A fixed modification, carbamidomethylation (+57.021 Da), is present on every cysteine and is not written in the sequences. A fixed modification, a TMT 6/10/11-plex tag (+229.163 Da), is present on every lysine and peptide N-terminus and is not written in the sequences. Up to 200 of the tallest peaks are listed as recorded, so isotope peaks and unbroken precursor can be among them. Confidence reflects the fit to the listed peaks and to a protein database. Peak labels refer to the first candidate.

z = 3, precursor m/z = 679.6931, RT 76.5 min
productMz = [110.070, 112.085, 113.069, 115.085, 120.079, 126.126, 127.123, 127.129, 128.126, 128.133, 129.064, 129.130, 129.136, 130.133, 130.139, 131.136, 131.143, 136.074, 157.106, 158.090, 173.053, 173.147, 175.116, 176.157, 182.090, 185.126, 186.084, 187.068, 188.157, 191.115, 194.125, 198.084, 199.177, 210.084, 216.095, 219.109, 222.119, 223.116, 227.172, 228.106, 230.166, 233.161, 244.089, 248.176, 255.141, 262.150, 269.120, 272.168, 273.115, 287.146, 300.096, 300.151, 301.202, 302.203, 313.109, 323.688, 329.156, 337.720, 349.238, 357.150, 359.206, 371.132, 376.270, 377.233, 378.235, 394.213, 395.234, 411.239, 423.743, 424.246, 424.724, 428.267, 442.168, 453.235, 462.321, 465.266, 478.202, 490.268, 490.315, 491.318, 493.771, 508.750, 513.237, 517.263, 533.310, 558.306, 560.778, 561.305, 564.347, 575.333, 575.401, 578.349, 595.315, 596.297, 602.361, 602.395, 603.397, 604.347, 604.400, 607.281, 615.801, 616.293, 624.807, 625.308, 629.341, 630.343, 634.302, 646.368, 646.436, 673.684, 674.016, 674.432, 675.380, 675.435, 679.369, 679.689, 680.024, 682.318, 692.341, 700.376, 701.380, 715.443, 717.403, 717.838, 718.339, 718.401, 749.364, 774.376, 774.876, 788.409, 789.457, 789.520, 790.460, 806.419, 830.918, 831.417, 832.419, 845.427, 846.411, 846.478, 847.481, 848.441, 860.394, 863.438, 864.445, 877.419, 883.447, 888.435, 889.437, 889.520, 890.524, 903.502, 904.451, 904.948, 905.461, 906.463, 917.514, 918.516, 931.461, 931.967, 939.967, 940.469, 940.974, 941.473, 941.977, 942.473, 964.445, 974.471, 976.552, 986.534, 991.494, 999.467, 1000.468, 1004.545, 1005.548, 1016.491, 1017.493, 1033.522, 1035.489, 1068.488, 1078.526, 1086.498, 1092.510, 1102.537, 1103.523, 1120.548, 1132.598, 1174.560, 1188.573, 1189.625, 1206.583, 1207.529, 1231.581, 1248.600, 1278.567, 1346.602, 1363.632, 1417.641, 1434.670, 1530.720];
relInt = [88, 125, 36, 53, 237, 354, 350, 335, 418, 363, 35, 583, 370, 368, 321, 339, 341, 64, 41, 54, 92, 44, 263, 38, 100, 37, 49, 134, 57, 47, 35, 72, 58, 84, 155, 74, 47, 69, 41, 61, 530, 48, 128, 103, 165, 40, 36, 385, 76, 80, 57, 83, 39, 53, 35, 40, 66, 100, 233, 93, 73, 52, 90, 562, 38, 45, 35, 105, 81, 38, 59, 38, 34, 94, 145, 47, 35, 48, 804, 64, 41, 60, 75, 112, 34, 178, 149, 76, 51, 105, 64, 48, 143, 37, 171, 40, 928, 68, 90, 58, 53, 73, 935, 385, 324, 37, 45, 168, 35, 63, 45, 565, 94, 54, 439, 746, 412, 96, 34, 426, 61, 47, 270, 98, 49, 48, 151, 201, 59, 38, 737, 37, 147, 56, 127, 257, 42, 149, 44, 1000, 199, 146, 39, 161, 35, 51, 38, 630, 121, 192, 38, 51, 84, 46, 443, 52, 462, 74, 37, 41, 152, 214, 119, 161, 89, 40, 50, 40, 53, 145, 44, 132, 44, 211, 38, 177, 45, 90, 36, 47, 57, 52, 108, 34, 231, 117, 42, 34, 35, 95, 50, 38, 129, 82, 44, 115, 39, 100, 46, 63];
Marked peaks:
ion	m/z
y1	175.116
y2	272.168
y3	428.267
y4	575.333
y5	646.368
y5²⁺	323.688
y6	717.403
y6²⁺	359.206
y7	848.441
y7²⁺	424.724
y8	905.461
y8²⁺	453.235
y9	1033.522
y9²⁺	517.263
y10	1120.548
y10²⁺	560.778
y11²⁺	596.297
y12	1248.600
y12²⁺	624.807
y13	1363.632
y13²⁺	682.318
y14	1434.670
y14²⁺	717.838
y15²⁺	774.376
y16²⁺	830.918
b1	377.233
b2	490.315
b3	603.397
b4	674.432
b5	789.457
b6	846.478
b7	917.514
b8	1004.545
b9	1132.598
b10	1189.625
b15²⁺	883.447
y1-H2O	157.106
y1-NH3	158.090
y2-NH3	255.141
y3-NH3	411.239
y4-NH3	558.306
y5-NH3	629.341
y6-NH3	700.376
y7-NH3	831.417
y8-NH3	888.435
y9-NH3	1016.491
y9-NH3²⁺	508.750
y10-H2O	1102.537
y10-NH3	1103.523
y11-NH3	1174.560
y12-NH3	1231.581
y12-H2O²⁺	615.801
y12-NH3²⁺	616.293
y13-NH3	1346.602
y14-NH3	1417.641
y15-NH3	1530.720
b8-H2O	986.534
a1	349.238
a2	462.321
a3	575.401
a4	646.436
a7	889.520
a8	976.552
p-H2O³⁺	673.684
p³⁺	679.689
GA internal	129.064
DG internal	173.053
LA internal	185.126
QG internal	186.084
AD internal	187.068
AF-CO internal	191.115
SQ-H2O internal	198.084
IL-CO internal	199.177
SQ internal	216.095
AF internal	219.109
IL internal	227.172
ADG internal	244.089
SQG internal	273.115
LAD internal	300.151
Imm-R-NH3	112.085
Imm-F	120.079
intact tag	230.166
reporter	126.126
reporter	127.123
reporter	127.129
reporter	128.126
reporter	128.133
reporter	129.130
reporter	129.136
reporter	130.133
reporter	130.139
reporter	131.136
reporter	131.143
b1 M+1	378.235
b2 M+1	491.318
b3 M+1	604.400
y12²⁺ M+1	625.308
y5-NH3 M+1	630.343
p-H2O³⁺ M+1	674.016
b4 M+1	675.435
p³⁺ M+1	680.024
y6-NH3 M+1	701.380
y14²⁺ M+1	718.339
y6 M+1	718.401
y15²⁺ M+1	774.876
b5 M+1	790.460
y7-NH3 M+1	832.419
b6 M+1	847.481
y8-NH3 M+1	889.437
a7 M+1	890.524
y8 M+1	906.463
b7 M+1	918.516
b8 M+1	1005.548
y9-NH3 M+1	1017.493
Plausible peptides:
1) FILADGASQGMAAFRPR (0.99)
Modifications: only the fixed ones
Precursor mass error: -12.4 ppm
Share of listed intensity explained: 79%
Bonds covered: 16 of 16
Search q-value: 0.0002
Protein match: Dystonin (Dst, Q91ZU6)
Residues: 7210-7226
Organism: Mus musculus
Precursor neutral mass: 2036.057 Da

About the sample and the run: The sample is from Mus musculus. Recorded for this sample: run type: fraction series; material: striatum; mixed conditions: vehicle + L-dopa and sitagliptin + L-dopa; fraction: fraction 05. Protease for the digest: trypsin. Data were collected with HCD fragmentation on Orbitrap Exploris 240.